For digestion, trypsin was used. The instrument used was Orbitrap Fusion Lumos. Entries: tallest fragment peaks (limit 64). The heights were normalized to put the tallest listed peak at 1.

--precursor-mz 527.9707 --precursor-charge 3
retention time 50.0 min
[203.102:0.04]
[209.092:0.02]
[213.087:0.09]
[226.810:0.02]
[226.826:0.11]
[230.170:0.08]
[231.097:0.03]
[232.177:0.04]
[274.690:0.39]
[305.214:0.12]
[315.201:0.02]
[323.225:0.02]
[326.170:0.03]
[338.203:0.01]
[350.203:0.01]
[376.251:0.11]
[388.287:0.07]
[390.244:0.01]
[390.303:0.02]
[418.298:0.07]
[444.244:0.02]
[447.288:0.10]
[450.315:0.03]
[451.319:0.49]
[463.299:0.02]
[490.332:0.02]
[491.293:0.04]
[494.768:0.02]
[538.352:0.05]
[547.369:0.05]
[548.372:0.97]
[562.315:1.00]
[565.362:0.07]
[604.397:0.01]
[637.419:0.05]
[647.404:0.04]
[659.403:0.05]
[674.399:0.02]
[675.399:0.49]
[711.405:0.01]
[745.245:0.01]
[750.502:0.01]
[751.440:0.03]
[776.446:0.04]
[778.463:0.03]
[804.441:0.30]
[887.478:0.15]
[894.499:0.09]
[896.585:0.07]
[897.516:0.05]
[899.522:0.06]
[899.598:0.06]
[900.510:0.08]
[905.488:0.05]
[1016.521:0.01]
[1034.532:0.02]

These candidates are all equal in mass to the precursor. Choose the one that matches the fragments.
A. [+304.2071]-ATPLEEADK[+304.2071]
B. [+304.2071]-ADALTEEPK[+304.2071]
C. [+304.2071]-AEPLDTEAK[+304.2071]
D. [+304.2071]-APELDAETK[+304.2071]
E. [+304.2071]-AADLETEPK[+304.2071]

Option E. How many b and y ions does each candidate match? 2 for A, 9 for B, 2 for C, 2 for D and 11 for E.

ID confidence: 0.99
Annotated peaks: 203.102: int(ET-CO), 213.087: int(ET-H2O), 231.097: int(ET), 274.690: y2 2+, 305.214: whole tag, 376.251: b1, 447.288: b2, 451.319: y1, 548.372: y2, 562.315: b3, 647.404: a4, 659.403: y3-H2O, 675.399: b4, 776.446: a5, 778.463: y4, 804.441: b5, 887.478: b6-H2O, 905.488: b6, 1016.521: b7-H2O, 1034.532: b7